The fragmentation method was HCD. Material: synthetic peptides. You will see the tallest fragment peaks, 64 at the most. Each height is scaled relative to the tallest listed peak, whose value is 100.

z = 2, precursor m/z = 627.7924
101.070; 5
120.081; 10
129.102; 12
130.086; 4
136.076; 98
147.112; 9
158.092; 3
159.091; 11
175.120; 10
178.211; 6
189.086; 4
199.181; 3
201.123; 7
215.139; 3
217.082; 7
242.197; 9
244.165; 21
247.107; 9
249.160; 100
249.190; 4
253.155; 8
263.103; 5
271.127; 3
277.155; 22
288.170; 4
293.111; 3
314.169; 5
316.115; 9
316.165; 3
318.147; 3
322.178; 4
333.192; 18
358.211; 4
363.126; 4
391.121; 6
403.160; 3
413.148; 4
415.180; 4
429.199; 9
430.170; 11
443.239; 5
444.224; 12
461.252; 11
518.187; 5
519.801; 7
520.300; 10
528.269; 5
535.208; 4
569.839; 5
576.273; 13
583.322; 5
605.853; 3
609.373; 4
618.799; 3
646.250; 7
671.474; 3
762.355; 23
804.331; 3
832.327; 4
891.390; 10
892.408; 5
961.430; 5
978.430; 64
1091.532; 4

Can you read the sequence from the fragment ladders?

Precursor record: m/z 627.7924 | charge 2+ | neutral mass 1253.570 Da.

From the C-terminus, the y series, with water plus one proton (19.018) as its origin:
y1 147.112: +128.094 = K
y2 333.192: +186.080 = W
y3 461.252: +128.060 = Q
y4 576.273: +115.021 = D
y5 762.355: +186.082 = W
y6 891.390: +129.035 = E
y7 978.430: +87.040 = S
y8 1091.532: +113.102 = L/I
From: last y ion; to: whole peptide (MH+); difference: 163.05 = Y

So the match is YLSEWDQWK, and its mass works out to 1253.572 Da. These steps cannot tell L from I.

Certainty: 99%
Ion assignments:
147.112 y1
333.192 y2
461.252 y3
576.273 y4
762.355 y5
891.390 y6
978.430 y7
1091.532 y8
277.155 b2
129.102 y1-H2O
130.086 y1-NH3
316.165 y2-NH3
443.239 y3-H2O
444.224 y3-NH3
249.160 a2
618.799 prec-H2O²⁺
189.086 internal SE-CO
201.123 internal LS
217.082 internal SE
403.160 internal SEW
430.170 internal WDQ
518.187 internal SEWD
101.070 immonium Q
136.076 immonium Y
159.091 immonium W